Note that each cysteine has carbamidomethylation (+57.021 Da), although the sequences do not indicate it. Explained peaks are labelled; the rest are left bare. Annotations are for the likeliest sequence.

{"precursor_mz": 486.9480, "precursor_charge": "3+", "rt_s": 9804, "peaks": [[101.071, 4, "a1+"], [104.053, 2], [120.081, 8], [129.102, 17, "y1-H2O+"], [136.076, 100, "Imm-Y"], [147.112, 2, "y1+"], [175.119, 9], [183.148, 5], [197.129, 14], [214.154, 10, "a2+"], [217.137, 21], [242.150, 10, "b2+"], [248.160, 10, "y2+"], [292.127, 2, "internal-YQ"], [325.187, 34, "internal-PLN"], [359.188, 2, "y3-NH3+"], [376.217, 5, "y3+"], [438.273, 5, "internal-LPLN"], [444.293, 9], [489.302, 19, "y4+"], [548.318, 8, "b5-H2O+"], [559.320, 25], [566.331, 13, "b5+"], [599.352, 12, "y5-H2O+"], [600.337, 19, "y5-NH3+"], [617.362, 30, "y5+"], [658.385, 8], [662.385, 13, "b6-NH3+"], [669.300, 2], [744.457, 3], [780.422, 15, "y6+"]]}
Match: QLPLNLYQIQTK
ID confidence: tentative, 50%
Also possible: QLPINLYQIQTK (tentative, 50%)
The sequence fits with Ile and with Leu.
Precursor neutral mass: 1457.822 Da

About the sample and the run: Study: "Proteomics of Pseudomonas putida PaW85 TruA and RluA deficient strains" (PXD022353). Derived from Pseudomonas putida KT2440. Conditions of this sample: strain: PaW85 (KT2440 isogenic); material: whole cells; genotype: wild type; medium: M9 glucose + casamino acids; time: mid-log phase. The peptides result from digestion with trypsin. For these measurements the instrument was LTQ Orbitrap XL.